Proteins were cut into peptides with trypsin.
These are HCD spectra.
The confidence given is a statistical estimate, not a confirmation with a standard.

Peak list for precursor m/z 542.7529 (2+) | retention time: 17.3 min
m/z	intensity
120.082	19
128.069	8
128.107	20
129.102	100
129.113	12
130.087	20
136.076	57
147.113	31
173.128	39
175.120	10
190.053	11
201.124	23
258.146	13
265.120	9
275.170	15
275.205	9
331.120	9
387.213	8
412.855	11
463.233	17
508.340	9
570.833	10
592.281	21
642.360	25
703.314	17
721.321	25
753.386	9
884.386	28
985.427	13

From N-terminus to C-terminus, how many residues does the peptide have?
The peptide is 9 residues long.

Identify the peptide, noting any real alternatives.
VTYEEGMQK
Est. probability: 0.99

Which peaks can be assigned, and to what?
129.10 -> y1-H2O, 130.09 -> y1-NH3, 136.08 -> imm Y, 147.11 -> y1, 173.13 -> a2, 201.12 -> b2, 258.15 -> y2-NH3, 265.12 -> internal-TY, 275.17 -> y2, 463.23 -> y4, 592.28 -> y5, 703.31 -> y6-H2O, 721.32 -> y6, 884.39 -> y7, 985.43 -> y8

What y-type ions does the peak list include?
y1, y2, y4, y5, y6, y7 and y8.

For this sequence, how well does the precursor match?
The calculated m/z comes out at 542.7526, for an error of +0.5 ppm.

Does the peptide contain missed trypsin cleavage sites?
None present.